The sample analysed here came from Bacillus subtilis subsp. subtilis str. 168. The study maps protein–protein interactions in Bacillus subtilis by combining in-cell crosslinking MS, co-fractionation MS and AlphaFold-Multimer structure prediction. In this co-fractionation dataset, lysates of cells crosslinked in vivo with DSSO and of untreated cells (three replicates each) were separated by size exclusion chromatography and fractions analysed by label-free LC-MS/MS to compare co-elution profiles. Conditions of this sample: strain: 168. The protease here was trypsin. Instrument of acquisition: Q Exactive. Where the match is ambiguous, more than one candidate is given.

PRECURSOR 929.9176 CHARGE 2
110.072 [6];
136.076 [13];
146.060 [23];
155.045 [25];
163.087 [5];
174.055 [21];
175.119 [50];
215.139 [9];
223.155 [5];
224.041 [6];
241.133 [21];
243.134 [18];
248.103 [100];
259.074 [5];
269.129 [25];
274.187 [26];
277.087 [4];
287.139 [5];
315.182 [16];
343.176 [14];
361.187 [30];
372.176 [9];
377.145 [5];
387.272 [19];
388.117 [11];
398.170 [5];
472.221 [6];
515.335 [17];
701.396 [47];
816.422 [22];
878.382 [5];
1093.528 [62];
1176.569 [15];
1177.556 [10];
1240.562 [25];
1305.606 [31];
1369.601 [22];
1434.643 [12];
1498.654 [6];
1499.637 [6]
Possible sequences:
1. GW[Trp->Kynurenin]LEEM[Oxidation]YNDGEQLVR	very likely
Modifications: oxidation to kynurenine on W2 and oxidation on M6
Calculated mass: 1857.8203 Da
Error: +0.2 ppm
Bond coverage: 11 of 14
From protein: Sporulation-control protein spo0M (spo0M, P71088)
Residues: 217-231
Measured neutral mass: 1857.821 Da
Fragment annotation:
110.072 [6] n/a;
136.076 [13] Imm-Y;
146.060 [23] n/a;
155.045 [25] n/a;
163.087 [5] n/a;
174.055 [21] n/a;
175.119 [50] y1;
215.139 [9] LE-CO internal;
223.155 [5] n/a;
224.041 [6] n/a;
241.133 [21] n/a;
243.134 [18] LE internal;
248.103 [100] b2;
259.074 [5] EM[Oxidation]-H2O internal;
269.129 [25] n/a;
274.187 [26] y2;
277.087 [4] EM[Oxidation] internal;
287.139 [5] n/a;
315.182 [16] n/a;
343.176 [14] b3-H2O;
361.187 [30] b3;
372.176 [9] LEE internal;
377.145 [5] n/a;
387.272 [19] y3;
388.117 [11] n/a;
398.170 [5] n/a;
472.221 [6] b4-H2O;
515.335 [17] y4;
701.396 [47] y6;
816.422 [22] y7;
878.382 [5] n/a;
1093.528 [62] y9;
1176.569 [15] y10-CH4SO;
1177.556 [10] n/a;
1240.562 [25] y10;
1305.606 [31] y11-CH4SO;
1369.601 [22] y11;
1434.643 [12] y12-CH4SO;
1498.654 [6] y12;
1499.637 [6] n/a